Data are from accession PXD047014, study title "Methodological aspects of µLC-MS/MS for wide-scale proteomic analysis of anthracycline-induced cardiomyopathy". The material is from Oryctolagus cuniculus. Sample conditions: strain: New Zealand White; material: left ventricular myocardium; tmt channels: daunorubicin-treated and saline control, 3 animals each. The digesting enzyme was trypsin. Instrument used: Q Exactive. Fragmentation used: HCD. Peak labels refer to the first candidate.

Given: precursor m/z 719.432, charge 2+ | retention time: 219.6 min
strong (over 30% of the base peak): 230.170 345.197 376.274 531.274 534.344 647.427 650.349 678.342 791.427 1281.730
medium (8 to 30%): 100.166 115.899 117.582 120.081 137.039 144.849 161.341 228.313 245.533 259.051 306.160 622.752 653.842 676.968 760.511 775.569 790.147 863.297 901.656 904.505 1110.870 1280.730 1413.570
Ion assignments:
mz,ion
376.274,y1
534.344,y3
647.427,y4
760.511,y5
345.197,b1
531.274,b2
678.342,b3
791.427,b4
904.505,b5
650.349,a3
120.081,immonium F
230.170,tag ion
Match: (+229.16)-DWFLLSAK(+229.16) (99%)
Modified residues: a TMT 6/10/11-plex tag on the N-terminus and a TMT 6/10/11-plex tag on K8
Chemical formula: C64[13C]8H110N12[15N]2O16
Calculated monoisotopic mass: 1436.8433 Da
Cleavages seen: 6 of 7
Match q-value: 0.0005
Protein match: Glucose-6-phosphate isomerase (GPI, Q9N1E2)
Protein positions: 227-234
Species: Oryctolagus cuniculus